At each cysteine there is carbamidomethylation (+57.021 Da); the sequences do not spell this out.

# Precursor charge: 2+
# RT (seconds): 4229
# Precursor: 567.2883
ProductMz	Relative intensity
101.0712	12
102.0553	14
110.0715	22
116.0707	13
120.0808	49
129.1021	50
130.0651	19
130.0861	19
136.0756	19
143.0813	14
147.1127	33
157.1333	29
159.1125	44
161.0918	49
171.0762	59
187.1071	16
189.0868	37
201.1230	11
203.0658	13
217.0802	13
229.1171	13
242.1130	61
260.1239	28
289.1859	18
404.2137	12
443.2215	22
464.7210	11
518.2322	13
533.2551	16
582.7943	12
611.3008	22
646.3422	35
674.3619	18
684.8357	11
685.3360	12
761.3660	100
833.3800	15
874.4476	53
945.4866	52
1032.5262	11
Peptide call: TSAIDLEDAAK
ID confidence: firm
PTMs: none
Chemical formula: C47H80N12O20
Monoisotopic mass: 1132.5612 Da
Error: +0.8 ppm
Protein match: Succinate--CoA ligase [GDP-forming] subunit beta, mitochondrial (SUCLG2, Q96I99)
Location: 413-423
Species: Homo sapiens
Neutral mass: 1132.562 Da
Peptide ends: one end was not made by the enzyme
Residues the ladder does not order: none
Annotation: 102.0553 = imm(E), 129.1021 = y1-H2O, 130.0861 = y1-NH3, 143.0813 = int(AA), 147.1127 = y1, 161.0918 = a2, 171.0762 = b2-H2O, 189.0868 = b2, 201.1230 = y2-NH3, 229.1171 = int(ID), 242.1130 = b3-H2O, 260.1239 = b3, 289.1859 = y3, 404.2137 = y4, 533.2551 = y5, 646.3422 = y6, 761.3660 = y7, 874.4476 = y8, 945.4866 = y9, 1032.5262 = y10

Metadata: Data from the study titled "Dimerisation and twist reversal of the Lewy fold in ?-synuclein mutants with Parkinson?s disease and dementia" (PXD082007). The sample is from Homo sapiens. Sample conditions: material: brain; extract: sarkosyl-insoluble fraction; method: label-free LC-MS/MS, Q Exactive Plus. Digestion was done with trypsin. Ions fragmented via HCD.